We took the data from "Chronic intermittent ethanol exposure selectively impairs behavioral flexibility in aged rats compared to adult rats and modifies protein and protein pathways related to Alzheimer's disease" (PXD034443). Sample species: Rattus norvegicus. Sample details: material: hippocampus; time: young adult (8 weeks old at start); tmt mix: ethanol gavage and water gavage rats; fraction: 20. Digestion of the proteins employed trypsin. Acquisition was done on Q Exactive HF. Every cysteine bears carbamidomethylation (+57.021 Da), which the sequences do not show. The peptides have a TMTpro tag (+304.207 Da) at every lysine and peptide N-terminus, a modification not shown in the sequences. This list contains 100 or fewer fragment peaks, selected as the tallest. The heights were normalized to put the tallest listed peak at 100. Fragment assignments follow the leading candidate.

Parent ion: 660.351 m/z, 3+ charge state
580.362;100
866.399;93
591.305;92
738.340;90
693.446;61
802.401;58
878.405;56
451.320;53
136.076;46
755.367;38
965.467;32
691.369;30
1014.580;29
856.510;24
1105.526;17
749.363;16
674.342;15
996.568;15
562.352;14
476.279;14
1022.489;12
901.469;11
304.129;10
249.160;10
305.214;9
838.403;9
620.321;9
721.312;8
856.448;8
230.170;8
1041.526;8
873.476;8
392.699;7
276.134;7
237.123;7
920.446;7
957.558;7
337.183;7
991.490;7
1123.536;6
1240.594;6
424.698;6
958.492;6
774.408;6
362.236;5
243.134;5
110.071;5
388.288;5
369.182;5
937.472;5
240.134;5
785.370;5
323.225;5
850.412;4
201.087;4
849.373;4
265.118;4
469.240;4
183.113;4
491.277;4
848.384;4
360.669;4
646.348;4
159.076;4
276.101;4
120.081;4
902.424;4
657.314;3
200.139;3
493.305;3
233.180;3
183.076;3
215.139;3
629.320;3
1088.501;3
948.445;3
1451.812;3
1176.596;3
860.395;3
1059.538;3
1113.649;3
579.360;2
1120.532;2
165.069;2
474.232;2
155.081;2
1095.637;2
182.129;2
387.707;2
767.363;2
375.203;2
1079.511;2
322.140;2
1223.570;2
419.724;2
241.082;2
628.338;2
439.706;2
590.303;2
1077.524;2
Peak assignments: 451.320 -> y1 +K, 580.362 -> y2 +E, 693.446 -> y3 +I, 856.510 -> y4 +Y, 957.558 -> y5 +T, 1014.580 -> y6 +G, 1113.649 -> y7 +V, 362.236 -> b1 +G, 476.279 -> b2 +N, 591.305 -> b3 +D, 738.340 -> b4 +M[Oxidation], 866.399 -> b5 +Q, 965.467 -> b6 +V, 1022.489 -> b7 +G, 1123.536 -> b8 +T, 562.352 -> y2-H2O, 996.568 -> y6-H2O, 1095.637 -> y7-H2O, 674.342 -> b4-CH4SO, 721.312 -> b4-NH3, 802.401 -> b5-CH4SO, 848.384 -> b5-H2O, 849.373 -> b5-NH3, 901.469 -> b6-CH4SO, 948.445 -> b6-NH3, 958.492 -> b7-CH4SO, 1059.538 -> b8-CH4SO, 1105.526 -> b8-H2O, 838.403 -> a5, 937.472 -> a6, 159.076 -> int. GT, 215.139 -> int. IE-CO, 237.123 -> int. TY-CO, 243.134 -> int. IE, 265.118 -> int. TY, 276.101 -> int. M[Oxidation]Q, 304.129 -> int. GTY-H2O, 322.140 -> int. GTY, 136.076 -> imm. Y, 305.214 -> cleaved tag
Potential peptides:
  GNDM[Oxidation]QVGTYIEK - 99%
Modified residues: oxidation on M4
Explained intensity: 71%
Backbone bonds with an ion: 11 of 11
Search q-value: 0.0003
From protein: NADH-ubiquinone oxidoreductase 75 kDa subunit, mitochondrial (Ndufs1, Q66HF1)
Protein positions: 201-212
Species: Rattus norvegicus
Order not fixed by the main ion series: none